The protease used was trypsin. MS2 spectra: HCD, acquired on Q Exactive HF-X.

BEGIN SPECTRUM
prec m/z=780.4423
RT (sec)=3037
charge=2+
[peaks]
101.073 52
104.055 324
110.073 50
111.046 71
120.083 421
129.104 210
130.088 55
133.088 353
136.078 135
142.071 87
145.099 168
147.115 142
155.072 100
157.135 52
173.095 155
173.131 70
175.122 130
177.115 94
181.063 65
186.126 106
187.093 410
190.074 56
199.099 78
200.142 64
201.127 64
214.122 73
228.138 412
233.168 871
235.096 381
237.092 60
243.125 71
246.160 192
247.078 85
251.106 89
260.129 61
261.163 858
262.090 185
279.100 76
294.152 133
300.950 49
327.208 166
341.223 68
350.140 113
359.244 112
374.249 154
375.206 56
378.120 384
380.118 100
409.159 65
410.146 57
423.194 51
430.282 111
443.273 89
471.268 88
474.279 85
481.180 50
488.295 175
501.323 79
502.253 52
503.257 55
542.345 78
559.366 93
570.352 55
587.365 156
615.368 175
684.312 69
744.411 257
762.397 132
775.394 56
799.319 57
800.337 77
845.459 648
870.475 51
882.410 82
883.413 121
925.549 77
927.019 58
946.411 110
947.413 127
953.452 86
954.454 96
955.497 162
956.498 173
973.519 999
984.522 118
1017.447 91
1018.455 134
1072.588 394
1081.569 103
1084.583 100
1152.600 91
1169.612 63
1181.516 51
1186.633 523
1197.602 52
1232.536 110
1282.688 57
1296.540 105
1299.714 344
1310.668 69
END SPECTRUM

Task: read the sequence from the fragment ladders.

Converting the precursor at m/z 780.4423 (2+) to neutral mass gives 1558.870 Da.

The y ions, taken from the C-terminus, build up from water plus a proton (19.018):
y1 175.122: +156.104 = R
y2 246.160: +71.038 = A
y3 359.244: +113.084 = L/I
y4 430.282: +71.038 = A
y5 501.323: +71.041 = A
y6 615.368: +114.045 = N
y7 744.411: +129.043 = E
y8 845.459: +101.048 = T
y9 973.519: +128.060 = Q
y10 1072.588: +99.069 = V
y11 1186.633: +114.045 = N
y12 1299.714: +113.081 = L/I
Remainder from the last y ion to MH+: 260.16 = possibly F + L/I (order not shown)

Beginning at a proton (1.007), read the b ions from the N-terminus:
b2 261.163: +260.156 = possibly F + L/I (order not shown)
b3 374.249: +113.086 = L/I
b4 488.295: +114.046 = N
b5 587.365: +99.070 = V

Result: [gap 260.156]LNVQTENAALAR, incomplete where a mass is shown. Leu and Ile weigh the same, so both are written L.

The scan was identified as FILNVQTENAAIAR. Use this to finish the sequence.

260.156 Da is FI, whose residues add up to 260.152.
Total: 1558.847 Da calculated, 1558.870 Da from the precursor.

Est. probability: 99%
Marked peaks:
ion	m/z
immonium Q	101.073
immonium F	120.083
y1+	175.122
internal NV-CO	186.126
internal LN-CO	200.142
internal NV	214.122
internal LN	228.138
a2+	233.168
y2+	246.160
b2+	261.163
internal LNV	327.208
internal ILN	341.223
y3+	359.244
b3+	374.249
y4+	430.282
b4-NH3+	471.268
b4+	488.295
y5+	501.323
a5+	559.366
b5+	587.365
y6+	615.368
y7+	744.411
y8+	845.459
y9-NH3+	956.498
y9+	973.519
y10+	1072.588
y11-NH3+	1169.612
y11+	1186.633
y12-NH3+	1282.688
y12+	1299.714
Further peaks fit a co-eluting peptide: MMDYAFDNFEM[Oxidation]K (2+), giving y1+ 147.115, y2+ 294.152, b3+ 378.120, y3+ 423.194, y5+ 684.312, y7+ 946.411, y8+ 1017.447